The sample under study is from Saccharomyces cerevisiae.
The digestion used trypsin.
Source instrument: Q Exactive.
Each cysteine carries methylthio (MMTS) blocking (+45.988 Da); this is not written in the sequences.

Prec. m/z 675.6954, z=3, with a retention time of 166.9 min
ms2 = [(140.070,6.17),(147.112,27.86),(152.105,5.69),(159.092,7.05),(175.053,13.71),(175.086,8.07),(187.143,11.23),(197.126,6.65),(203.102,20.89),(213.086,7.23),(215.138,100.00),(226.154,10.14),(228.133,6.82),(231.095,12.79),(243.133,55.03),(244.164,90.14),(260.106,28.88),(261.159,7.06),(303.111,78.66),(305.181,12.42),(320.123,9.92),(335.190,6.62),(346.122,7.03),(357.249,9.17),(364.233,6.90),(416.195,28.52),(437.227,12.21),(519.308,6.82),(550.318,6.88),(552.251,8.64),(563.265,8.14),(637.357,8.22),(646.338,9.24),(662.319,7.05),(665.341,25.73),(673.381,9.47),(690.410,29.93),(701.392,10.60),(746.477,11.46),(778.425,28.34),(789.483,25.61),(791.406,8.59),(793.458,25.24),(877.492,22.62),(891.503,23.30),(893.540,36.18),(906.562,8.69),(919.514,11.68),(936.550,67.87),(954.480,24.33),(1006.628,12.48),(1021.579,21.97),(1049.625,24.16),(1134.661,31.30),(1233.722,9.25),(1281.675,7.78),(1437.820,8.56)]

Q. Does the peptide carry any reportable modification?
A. None.

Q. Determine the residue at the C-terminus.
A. Lysine, K.

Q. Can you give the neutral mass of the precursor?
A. M = (m/z − 1.00728) × 3 = 2024.064 Da.

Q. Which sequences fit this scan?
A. LETEDGFVIDLWHLIPK
Conf.: high, 99%
Alternatives: -

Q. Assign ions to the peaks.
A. {"y_1": 147.112, "y_2": 244.164, "y_3": 357.249, "y_8": 1021.579, "y_9": 1134.661, "y_10": 1233.722, "y_12": 1437.820, "b_2": 243.133, "y_2-H2O": 226.154, "a_2": 215.138, "int(DGF)": 320.123, "int(TED)": 346.122, "int(HLI)": 364.233, "int(LWH)": 437.227, "int(DLWH)": 552.251, "imm W": 159.092}

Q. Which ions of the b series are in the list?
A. b2.